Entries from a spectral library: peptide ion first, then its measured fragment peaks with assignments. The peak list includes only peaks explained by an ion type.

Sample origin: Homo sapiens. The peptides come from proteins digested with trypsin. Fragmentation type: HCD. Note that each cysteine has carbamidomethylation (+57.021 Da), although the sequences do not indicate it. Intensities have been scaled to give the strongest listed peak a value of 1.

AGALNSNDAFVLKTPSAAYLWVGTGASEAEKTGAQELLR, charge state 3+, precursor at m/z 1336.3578
120.081:0.229 [immonium F] 129.066:0.160 [b2]
136.076:0.360 [immonium Y] 159.092:0.790 [immonium W]
175.119:0.490 [y1] 200.103:0.582 [b3]
202.082:0.142 [int(NS)] 228.135:0.179 [int(LN)]
238.119:0.185 [int(PSA-H2O)] 242.187:0.140 [int(LK)]
256.130:0.195 [int(PSA)] 285.192:0.271 [a4]
299.173:0.140 [int(ALN)] 313.187:0.176 [b4]
327.167:0.336 [int(PSAA)] 401.288:0.225 [y3]
410.204:0.261 [b5-NH3] 431.153:0.191 [int(NSND)]
490.232:0.230 [int(PSAAY)] 497.238:0.143 [b6-NH3]
530.334:0.139 [y4] 603.315:0.212 [int(PSAAYL)]
658.393:0.141 [y5] 716.383:0.148 [y13++]
726.310:0.209 [b8-NH3] 743.338:0.154 [b8]
780.401:0.160 [y15++] 786.449:0.688 [y7]
797.346:0.254 [b9-NH3] 830.927:0.151 [y16++]
859.443:0.374 [y17++] 887.498:0.963 [y8]
908.970:0.187 [y18++] 944.411:0.250 [b10-NH3]
1002.026:0.166 [y19++] 1015.596:0.706 [y9]
1043.484:0.160 [b11-NH3] 1060.512:0.165 [b11]
1144.633:0.343 [y10] 1215.671:0.554 [y11]
1303.184:0.131 [y25++] 1344.718:0.218 [y12]
1402.737:0.150 [b14] 1431.744:0.418 [y13]
1502.787:0.210 [y14] 1559.807:0.423 [y15]
1660.879:0.163 [y16] 1717.878:1.000 [y17]
1816.944:0.329 [y18] 2003.022:0.178 [y19]
Probability: 99%

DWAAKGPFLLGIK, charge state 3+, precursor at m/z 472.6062
120.081:0.145 [immonium F] 129.103:1.000 [y1-H2O]
130.087:0.158 [y1-NH3] 147.113:0.230 [y1]
159.092:0.139 [immonium W] 260.196:0.029 [y2]
274.119:0.516 [a2] 284.104:0.108 [b2-H2O]
284.197:0.026 [int(LLG)] 302.115:0.078 [b2]
302.152:0.060 [int(GPF)] 317.219:0.157 [y3]
328.198:0.046 [int(AAKG)] 358.214:0.069 [int(PFL)]
373.150:0.018 [b3] 394.257:0.024 [y7++]
415.235:0.070 [int(GPFL)] 430.300:0.145 [y4]
486.818:0.021 [y9++] 487.322:0.025 [y9++ isotope]
528.320:0.073 [int(PFLLG)] 543.388:0.061 [y5]
690.456:0.026 [y6] 787.506:0.085 [y7]
844.526:0.276 [y8] 972.630:0.023 [y9]
Probability: 98%

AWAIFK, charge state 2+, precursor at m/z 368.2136
120.081:0.099 [immonium F] 129.103:0.201 [y1-H2O]
130.087:0.071 [y1-NH3] 147.113:0.256 [y1]
157.134:0.047 [int(AI-CO)] 159.092:0.157 [immonium W]
185.128:0.091 [int(AI)] 230.129:0.638 [a2]
258.124:0.359 [b2] 276.170:0.052 [y2-H2O]
294.181:0.793 [y2] 324.180:0.193 [y5-NH3++]
332.196:0.053 [int(AIF)] 407.264:0.177 [y3]
478.303:1.000 [y4] 664.382:0.247 [y5]
Probability: 95%